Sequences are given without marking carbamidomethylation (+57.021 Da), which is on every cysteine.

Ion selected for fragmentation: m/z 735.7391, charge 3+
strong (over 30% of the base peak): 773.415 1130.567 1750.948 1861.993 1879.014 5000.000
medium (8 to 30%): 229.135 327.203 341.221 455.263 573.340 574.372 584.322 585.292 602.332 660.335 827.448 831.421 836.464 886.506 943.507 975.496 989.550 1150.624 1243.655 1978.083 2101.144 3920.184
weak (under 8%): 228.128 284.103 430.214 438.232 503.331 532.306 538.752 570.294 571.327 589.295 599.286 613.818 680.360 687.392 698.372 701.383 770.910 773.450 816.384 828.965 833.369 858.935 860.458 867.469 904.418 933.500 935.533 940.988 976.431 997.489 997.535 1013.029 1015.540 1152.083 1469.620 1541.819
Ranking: {"NLVQPLNYLSQAFDVVTKR": "99%"}
Mods: none | Calculated monoisotopic mass: 2204.1954 Da | Matched intensity: 33% | Bond coverage: 9 of 18 | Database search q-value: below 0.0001 | From protein: Isopenicillin N synthase-like Fe(2+) 2OG dioxygenase domain-containing protein (EDS130_LOCUS26224, A0A814XJC5) | Residues: 109-127 | Precursor neutral mass: 2204.195 Da | Residues whose order the peaks leave open: N1-L2, N7-L9, A12-V15, V16-R19
Matched peaks: y(4) at 503.33, y(8) at 935.53, y(9)(2+) at 532.31, y(10) at 1150.62, y(13)(2+) at 770.91, y(14)(2+) at 827.45, y(15) at 1750.95, y(16) at 1879.01, y(17) at 1978.08, y(17)(2+) at 989.55, b(3) at 327.20, b(4) at 455.26, y(15)-17(2+) at 867.47, y(16)-17 at 1861.99, b(4)-17 at 438.23, internal-LVQ at 341.22

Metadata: Source organism: Adineta vaga. Sample conditions: material: whole animal soluble protein extract. The digesting enzyme was trypsin. These spectra were measured on timsTOF Pro.